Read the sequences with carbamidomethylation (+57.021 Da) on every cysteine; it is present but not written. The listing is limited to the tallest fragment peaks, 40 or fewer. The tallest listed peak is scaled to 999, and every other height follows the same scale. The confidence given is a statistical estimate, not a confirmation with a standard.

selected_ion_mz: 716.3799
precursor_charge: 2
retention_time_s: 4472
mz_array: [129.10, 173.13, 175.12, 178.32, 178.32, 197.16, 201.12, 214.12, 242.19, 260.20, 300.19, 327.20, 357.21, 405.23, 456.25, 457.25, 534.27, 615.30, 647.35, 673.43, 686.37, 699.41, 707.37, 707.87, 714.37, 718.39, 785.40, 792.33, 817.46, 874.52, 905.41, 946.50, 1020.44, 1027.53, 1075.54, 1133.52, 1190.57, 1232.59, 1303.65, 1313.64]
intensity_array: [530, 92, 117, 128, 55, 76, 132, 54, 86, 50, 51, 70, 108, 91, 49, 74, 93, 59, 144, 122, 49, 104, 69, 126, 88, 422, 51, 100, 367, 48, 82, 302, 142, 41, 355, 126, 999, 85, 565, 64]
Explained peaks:
mz,ion
175.12,y1 +R
405.23,y3 +MV
534.27,y4 +E
647.35,y5 +L
718.39,y6 +A
817.46,y7 +V
946.50,y8 +E
1075.54,y9 +E
1190.57,y10 +D
1303.65,y11 +L
242.19,b2 +KL
357.21,b3 +D
615.30,b5 +EE
714.37,b6 +V
785.40,b7 +A
1027.53,b9 +LE
686.37,a6
707.37,prec-H2O(2+)
707.87,prec-NH3(2+)
Peptide call: KLDEEVALEMVR
Estimated confidence: 99%
Also possible: n/a
Mods: none
Calculated mass: 1430.7439 Da
Precursor mass error: +0.9 ppm
Explained intensity: 65%
Bond coverage: 10 of 11
Observed mass: 1430.745 Da

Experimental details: Conditions of this sample: organism: Homo sapiens; method: Orbitrap Fusion Lumos, trypsin digest, EThcD. Protein digestion was performed with trypsin. Method used for fragmentation: HCD.